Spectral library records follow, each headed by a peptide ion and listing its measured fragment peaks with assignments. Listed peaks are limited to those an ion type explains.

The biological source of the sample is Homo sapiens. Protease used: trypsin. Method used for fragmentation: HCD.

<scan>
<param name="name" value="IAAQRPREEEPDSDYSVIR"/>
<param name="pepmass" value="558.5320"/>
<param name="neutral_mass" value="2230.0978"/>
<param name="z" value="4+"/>
<mz>101.071 102.055 136.076 157.133 159.113 175.119 185.128 187.108 251.103 271.176 288.203 387.271 474.303 526.286 590.806 696.846 731.354 788.870 797.876</mz>
<i>0.09 0.07 1.00 0.10 0.10 0.37 0.10 0.11 0.07 0.12 0.21 0.24 0.65 0.08 0.31 0.42 0.07 0.12 0.48</i>
<annotation>"immonium Q" "immonium E" "immonium Y" "a2+" "int. SV-CO" "y1+" "b2+" "int. SV" "int. YS" "y2-NH3+" "y2+" "y3+" "y4+" "b9++" "b10++" "b12++" "b13-H2O++" "b14-H2O++" "b14++"</annotation>
</scan>
Confidence in the match: very strong, 98%

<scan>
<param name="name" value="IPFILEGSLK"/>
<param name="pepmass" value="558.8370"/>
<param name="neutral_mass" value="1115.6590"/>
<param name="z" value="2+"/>
<mz>102.056 120.081 129.102 130.086 147.113 183.149 201.123 211.144 215.139 217.134 243.132 245.128 260.197 358.212 404.249 502.296 533.294 646.377 759.462 906.529 1003.581</mz>
<i>0.18 0.85 0.57 0.30 0.42 0.42 0.14 0.40 0.12 1.00 0.17 0.84 0.13 0.33 0.42 0.11 0.41 0.70 0.77 0.70 0.18</i>
<annotation>"immonium E" "immonium F" "y1-H2O+" "y1-NH3+" "y1+" "a2+" "int. SL" "b2+" "int. LE-CO" "int. PF-CO" "int. LE" "int. PF" "y2+" "b3+" "y4+" "y9++" "y5+" "y6+" "y7+" "y8+" "y9+"</annotation>
</scan>
Confidence in the match: very strong, 99%

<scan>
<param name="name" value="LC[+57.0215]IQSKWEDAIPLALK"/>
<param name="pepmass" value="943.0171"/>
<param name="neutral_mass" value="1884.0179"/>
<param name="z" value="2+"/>
<mz>101.072 129.102 130.086 147.113 159.092 183.149 211.144 242.149 246.127 260.197 274.122 282.181 331.234 387.207 395.265 402.182 541.371 1155.639 1231.576 1344.674</mz>
<i>0.15 1.00 0.25 0.42 0.23 0.32 0.39 0.17 0.23 0.22 0.87 0.70 0.28 0.16 0.15 0.08 0.94 0.13 0.10 0.12</i>
<annotation>"immonium Q" "y1-H2O+" "y1-NH3+" "y1+" "immonium W" "int. IP-CO" "int. IP" "int. IQ" "a2+" "y2+" "b2+" "int. AIP" "y3+" "b3+" "int. AIPL" "int. C[+57.0215]IQ" "y5+" "y10+" "b10+" "b11+"</annotation>
</scan>
Confidence in the match: very strong, 99%

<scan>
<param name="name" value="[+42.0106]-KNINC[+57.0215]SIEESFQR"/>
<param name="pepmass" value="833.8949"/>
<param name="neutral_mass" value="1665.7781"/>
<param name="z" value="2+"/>
<mz>120.081 143.118 175.119 200.139 228.135 268.129 285.155 370.245 381.214 398.240 450.245 537.277 666.319 795.360 908.443 995.476 1155.510 1252.535 1269.551 1382.636 1496.683</mz>
<i>0.06 0.17 0.25 0.11 0.09 0.25 1.00 0.14 0.09 0.25 0.08 0.29 0.20 0.25 0.15 0.32 0.29 0.07 0.48 0.24 0.09</i>
<annotation>"immonium F" "a1+" "y1+" "int. NI-CO" "int. NI" "b2-NH3+" "b2+" "a3+" "b3-NH3+" "b3+" "y3+" "y4+" "y5+" "y6+" "y7+" "y8+" "y9+" "y10-NH3+" "y10+" "y11+" "y12+"</annotation>
</scan>
Confidence in the match: very strong, 98%